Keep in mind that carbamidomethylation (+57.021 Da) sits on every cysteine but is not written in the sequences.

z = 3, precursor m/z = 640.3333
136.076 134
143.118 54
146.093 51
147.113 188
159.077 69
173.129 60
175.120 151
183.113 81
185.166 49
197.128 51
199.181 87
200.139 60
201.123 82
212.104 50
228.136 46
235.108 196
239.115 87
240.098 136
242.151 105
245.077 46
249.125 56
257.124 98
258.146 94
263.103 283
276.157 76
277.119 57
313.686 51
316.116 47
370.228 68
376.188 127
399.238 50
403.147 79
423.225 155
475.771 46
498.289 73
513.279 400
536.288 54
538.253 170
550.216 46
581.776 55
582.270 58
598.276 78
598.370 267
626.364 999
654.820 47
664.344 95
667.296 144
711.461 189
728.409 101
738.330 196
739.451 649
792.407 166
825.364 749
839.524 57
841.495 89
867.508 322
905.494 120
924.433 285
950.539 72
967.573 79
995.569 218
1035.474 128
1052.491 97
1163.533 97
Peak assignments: [(147.113, "y1"), (276.157, "y2"), (423.225, "y3"), (538.253, "y4"), (667.296, "y5"), (738.330, "y6"), (825.364, "y7"), (924.433, "y8"), (1052.491, "y9"), (399.238, "b3"), (513.279, "b4"), (626.364, "b5"), (313.686, "b5²⁺"), (739.451, "b6"), (370.228, "b6²⁺"), (867.508, "b7"), (995.569, "b8"), (498.289, "b8²⁺"), (258.146, "y2-H2O"), (1035.474, "y9-NH3"), (1163.533, "y10-NH3"), (581.776, "y10-H2O²⁺"), (582.270, "y10-NH3²⁺"), (598.370, "a5"), (967.573, "a8"), (159.077, "int SA"), (200.139, "int NL-CO"), (228.136, "int NL"), (235.108, "int DF-CO"), (242.151, "int LQ"), (245.077, "int ED"), (249.125, "int FE-CO"), (257.124, "int QQ"), (263.103, "int DF"), (277.119, "int FE"), (316.116, "int AED"), (403.147, "int SAED")]
Assignment: RLENLLQQVSAEDFEK (confidence 99%)
Modifications: none | Molecular formula: C83H135N23O29 | Theoretical neutral mass: 1917.9796 Da | Explained intensity: 74% | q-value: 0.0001 | From protein: Dedicator of cytokinesis protein 8 (DOCK8, Q8NF50) | Observed mass: 1917.978 Da

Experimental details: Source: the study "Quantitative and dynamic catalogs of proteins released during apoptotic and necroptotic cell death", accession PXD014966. The biological source of the sample is Homo sapiens. Enzyme: trypsin. Fragmented by HCD.